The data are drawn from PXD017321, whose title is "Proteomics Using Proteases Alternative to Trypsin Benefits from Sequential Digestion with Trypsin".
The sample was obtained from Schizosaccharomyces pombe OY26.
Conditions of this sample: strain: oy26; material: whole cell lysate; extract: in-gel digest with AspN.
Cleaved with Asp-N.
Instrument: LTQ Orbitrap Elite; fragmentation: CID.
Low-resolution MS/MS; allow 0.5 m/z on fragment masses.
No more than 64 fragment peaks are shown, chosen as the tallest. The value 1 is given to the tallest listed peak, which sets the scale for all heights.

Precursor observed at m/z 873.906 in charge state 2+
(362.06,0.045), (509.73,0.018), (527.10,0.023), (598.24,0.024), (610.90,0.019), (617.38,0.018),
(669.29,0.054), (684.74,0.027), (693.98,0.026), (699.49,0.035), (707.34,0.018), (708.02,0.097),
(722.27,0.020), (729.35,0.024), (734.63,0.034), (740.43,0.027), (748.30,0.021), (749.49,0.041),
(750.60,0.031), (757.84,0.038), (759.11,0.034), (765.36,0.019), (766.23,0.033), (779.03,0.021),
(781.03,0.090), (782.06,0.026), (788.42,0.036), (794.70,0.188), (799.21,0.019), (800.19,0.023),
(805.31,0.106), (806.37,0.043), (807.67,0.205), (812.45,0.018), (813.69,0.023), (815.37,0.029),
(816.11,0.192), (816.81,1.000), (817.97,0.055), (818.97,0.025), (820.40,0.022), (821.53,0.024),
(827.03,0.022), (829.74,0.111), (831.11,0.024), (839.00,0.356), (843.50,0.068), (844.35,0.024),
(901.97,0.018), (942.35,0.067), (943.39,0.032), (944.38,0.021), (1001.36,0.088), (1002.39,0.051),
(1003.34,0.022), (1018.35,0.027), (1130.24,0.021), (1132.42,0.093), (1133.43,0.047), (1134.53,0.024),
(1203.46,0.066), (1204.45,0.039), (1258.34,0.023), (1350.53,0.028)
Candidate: DTYFAMGRGMQRAATA
Probability correct: 0.99
Calculated mass: 1745.7978 Da
Bonds covered: 9 of 15
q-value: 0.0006
Species: Schizosaccharomyces pombe
Precursor neutral mass: 1745.797 Da
Order not shown by the fragments: T2-F4, G7-R8, Q11-R12, A13-T15
Annotation: 362.06 b3-H2O, 527.10 b4, 598.24 b5, 617.38 y6, 708.02 b12²⁺, 729.35 b6, 748.30 y7, 788.42 y8-NH3, 805.31 y8, 806.37 y8 13C, 807.67 y15-H2O²⁺, 816.81 y15²⁺, 829.74 b15²⁺, 942.35 b8, 1001.36 y10-NH3, 1002.39 y10-NH3 13C, 1132.42 y11-NH3, 1133.43 y11-NH3 13C